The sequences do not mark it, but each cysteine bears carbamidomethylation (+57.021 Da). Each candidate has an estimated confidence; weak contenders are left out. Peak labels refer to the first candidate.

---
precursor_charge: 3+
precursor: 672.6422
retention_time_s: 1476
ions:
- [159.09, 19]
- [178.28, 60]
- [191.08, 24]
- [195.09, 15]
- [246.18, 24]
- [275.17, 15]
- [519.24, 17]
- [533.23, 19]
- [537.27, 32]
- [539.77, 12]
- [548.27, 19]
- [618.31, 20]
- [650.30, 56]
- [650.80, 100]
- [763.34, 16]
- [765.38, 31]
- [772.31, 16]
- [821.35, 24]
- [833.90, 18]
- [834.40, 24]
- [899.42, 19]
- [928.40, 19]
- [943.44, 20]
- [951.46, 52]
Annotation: W immonium 159.09; a(2) 191.08; internal-GH 195.09; y(2) 246.18; b(10)²⁺ 533.23; y(5) 618.31; y(6) 765.38; b(7) 772.31; b(14)²⁺ 821.35; y(14)²⁺ 833.90; y(14)²⁺ 13C 834.40; y(15)²⁺ 899.42; b(9) 928.40; y(7) 951.46
Possible identities:
#1 MSMGHEVVGHWFNEEVK (prob. 0.99)
Modifications: none
Precursor mass error: +0.9 ppm
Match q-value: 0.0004
From protein: UPF0231 protein YacL (yacL, P0A8E6)
Position in protein: 17-33
Protein's organism: Escherichia coli
Measured neutral mass: 2014.905 Da

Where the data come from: Sample from Escherichia coli. Anti-FLAG pulldown with TEV elution; sulfo-SDA crosslinking (50-1000 µM) with UV stimulation at 365 nm; LysC/trypsin digestion; Superdex peptide SEC fractionation; nanoLC on 50 cm EASY-Spray C18; Orbitrap Fusion Lumos DDA with HCD; xiSEARCH. The sample: run type: fraction series; strain: K12; material: affinity pull-down eluate from cell lysate; genotype: SPA-tagged nusG; treatment: anti-FLAG pull-down, bait NusG; extract: sulfo-SDA crosslinked tryptic peptides, peptide size exclusion fraction; fraction: SEC fraction 06. Proteins were subjected to digestion with trypsin. The data come from Orbitrap Fusion Lumos.